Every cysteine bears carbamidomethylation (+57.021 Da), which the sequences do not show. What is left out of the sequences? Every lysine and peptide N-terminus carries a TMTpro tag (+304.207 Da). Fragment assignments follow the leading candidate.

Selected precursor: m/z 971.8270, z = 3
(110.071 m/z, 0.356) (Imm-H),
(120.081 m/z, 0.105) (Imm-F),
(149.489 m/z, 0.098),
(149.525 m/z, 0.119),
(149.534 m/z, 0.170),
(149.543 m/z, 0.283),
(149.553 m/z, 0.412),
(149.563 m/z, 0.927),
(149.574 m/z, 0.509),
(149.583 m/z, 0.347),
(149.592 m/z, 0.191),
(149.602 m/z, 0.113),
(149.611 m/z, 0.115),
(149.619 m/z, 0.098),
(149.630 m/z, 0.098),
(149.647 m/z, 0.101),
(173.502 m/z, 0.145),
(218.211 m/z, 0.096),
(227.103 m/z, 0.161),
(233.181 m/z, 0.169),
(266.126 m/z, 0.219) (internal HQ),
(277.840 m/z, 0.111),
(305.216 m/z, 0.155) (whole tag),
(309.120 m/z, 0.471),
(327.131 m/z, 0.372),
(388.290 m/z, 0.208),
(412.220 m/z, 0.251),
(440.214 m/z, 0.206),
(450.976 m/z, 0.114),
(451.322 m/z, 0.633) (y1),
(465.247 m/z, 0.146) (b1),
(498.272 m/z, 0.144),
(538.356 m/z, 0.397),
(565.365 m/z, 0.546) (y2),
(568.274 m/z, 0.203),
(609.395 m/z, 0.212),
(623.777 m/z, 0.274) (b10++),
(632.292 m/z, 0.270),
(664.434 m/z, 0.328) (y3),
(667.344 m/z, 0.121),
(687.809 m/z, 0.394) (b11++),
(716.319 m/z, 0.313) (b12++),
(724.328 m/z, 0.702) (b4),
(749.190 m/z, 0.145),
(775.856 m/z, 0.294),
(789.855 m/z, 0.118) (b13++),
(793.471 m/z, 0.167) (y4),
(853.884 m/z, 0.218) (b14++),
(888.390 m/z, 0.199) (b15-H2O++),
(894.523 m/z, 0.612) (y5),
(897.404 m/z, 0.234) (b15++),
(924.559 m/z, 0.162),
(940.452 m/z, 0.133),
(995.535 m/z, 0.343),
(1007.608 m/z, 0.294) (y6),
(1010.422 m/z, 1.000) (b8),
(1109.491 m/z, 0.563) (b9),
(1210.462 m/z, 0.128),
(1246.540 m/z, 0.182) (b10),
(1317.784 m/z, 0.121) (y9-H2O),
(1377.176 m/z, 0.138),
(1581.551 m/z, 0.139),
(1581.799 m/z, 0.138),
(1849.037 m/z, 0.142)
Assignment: CSGN[Deamidated]GGGDVHQGFQSLLTEVNK - 0.95
Modifications: deamidation on N4
Theoretical neutral mass: 2912.4584 Da
Precursor error: +0.3 ppm
Backbone bonds with an ion: 16 of 21
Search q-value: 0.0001
Order not shown by the fragments: S2-N4, G5-D8

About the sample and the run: Sample origin: Mus musculus. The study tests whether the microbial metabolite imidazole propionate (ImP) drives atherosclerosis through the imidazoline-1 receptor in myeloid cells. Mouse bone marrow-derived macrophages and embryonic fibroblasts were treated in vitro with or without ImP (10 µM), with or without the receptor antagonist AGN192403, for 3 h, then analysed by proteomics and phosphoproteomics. Proteins were proteolysed with trypsin. The peptide ions were fragmented by HCD; the mass spectrometer was Orbitrap Fusion.